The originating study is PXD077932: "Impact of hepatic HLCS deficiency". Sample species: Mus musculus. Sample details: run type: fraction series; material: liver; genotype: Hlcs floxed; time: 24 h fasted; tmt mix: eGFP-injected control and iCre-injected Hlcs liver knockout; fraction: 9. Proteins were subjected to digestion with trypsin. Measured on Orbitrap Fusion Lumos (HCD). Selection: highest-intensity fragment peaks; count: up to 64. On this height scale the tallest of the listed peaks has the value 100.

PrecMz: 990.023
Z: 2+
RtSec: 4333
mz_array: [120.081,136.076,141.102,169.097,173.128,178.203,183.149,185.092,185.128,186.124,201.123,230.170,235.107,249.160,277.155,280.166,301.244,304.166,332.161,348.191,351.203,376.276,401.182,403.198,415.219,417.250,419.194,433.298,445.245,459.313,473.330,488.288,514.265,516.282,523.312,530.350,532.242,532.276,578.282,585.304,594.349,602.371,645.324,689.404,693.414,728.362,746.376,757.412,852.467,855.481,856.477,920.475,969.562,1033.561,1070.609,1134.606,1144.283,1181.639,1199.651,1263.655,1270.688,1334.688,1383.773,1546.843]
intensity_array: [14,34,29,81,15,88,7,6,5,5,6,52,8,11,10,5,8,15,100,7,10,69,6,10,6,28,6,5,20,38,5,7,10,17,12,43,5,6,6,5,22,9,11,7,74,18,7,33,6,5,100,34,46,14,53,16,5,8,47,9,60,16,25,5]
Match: SIPAYLAETLYYAM[+15.9949]K[+229.1629]
Assignment confidence: very strong
Modifications: oxidation on M14 and a TMT 6/10/11-plex tag on K15; Calculated monoisotopic mass: 1978.0324 Da; Backbone bonds with an ion: 11 of 14; Source protein: Annexin A5 (Anxa5, P48036); Location: 244-258; Protein's organism: Mus musculus; Neutral mass: 1978.031 Da; Residues the ladder does not order: S1-I2, P3-Y5
Peak assignments:
332.16 internal-PAY
856.48 y5-CH4SO
693.41 y4-CH4SO
376.28 y1
1270.69 y9-CH4SO
1070.61 y7-CH4SO
230.17 whole tag
1199.65 y8-CH4SO
969.56 y6-CH4SO
530.35 y3-CH4SO
459.31 y2-CH4SO
920.48 y5
136.08 Y immonium
757.41 y4
1383.77 y10-CH4SO
594.35 y3
445.25 internal-IPAY
516.28 internal-PAYLA
1334.69 y9
1134.61 y7
173.13 a2
1033.56 y6
523.31 y2
645.32 internal-PAYLAE
351.20 b4-H2O
514.27 b5-H2O
1263.66 y8
348.19 internal-AYL
201.12 b2
532.28 b5
415.22 internal-LAET
1546.84 y11-CH4SO
280.17 b3-H2O